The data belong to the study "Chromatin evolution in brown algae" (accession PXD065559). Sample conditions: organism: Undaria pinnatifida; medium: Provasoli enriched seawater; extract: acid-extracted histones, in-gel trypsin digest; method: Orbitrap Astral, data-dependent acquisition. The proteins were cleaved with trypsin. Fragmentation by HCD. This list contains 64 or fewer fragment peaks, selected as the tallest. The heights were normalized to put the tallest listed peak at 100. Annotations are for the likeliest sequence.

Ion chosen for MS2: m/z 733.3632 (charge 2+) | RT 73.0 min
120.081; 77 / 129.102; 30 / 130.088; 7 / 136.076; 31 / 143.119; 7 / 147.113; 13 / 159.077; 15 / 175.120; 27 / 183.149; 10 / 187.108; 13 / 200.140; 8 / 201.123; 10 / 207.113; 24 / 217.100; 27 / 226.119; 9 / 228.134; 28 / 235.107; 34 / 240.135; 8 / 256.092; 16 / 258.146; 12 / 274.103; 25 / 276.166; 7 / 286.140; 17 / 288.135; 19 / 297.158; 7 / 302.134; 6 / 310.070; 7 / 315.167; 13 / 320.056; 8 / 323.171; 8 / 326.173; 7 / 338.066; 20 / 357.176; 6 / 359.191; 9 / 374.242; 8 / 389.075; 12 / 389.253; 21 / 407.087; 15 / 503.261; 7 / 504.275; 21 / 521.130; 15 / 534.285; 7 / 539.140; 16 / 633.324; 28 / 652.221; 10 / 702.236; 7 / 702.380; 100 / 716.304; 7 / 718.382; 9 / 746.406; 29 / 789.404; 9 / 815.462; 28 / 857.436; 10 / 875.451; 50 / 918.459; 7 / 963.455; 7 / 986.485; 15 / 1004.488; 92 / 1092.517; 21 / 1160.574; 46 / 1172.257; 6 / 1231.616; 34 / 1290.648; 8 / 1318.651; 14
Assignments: y8 at 1004.488, F immonium at 120.081, y7 at 875.451, y9 at 1160.574, b2 at 235.107, y10 at 1231.616, y6 at 746.406, internal-AK(fo) at 228.134, y5 at 633.324, b2-H2O at 217.100, y1 at 175.120, a2 at 207.113, y3 at 389.253, y4 at 504.275, b3-H2O at 288.135, internal-K(fo)E at 286.140, y8-H2O at 986.485, internal-SA at 159.077, y11 at 1318.651, internal-SAK(fo) at 315.167, internal-K(fo)E-CO at 258.146, y7-H2O at 857.436, internal-AK(fo)-CO at 200.140, y2 at 276.166, internal-SAK(fo)-H2O at 297.158, internal-AK(fo)E at 357.176
Best hit: FSAK(fo)EELEDLTR, highly likely, 90%
Modified residues: formylation on K4
Elemental formula: C63H100N16O24
Error: +1.5 ppm
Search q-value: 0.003
Protein: Cytochrome b559 subunit alpha (psbE, A0A6B7IKF4)
Location: 71-82
Precursor neutral mass: 1464.712 Da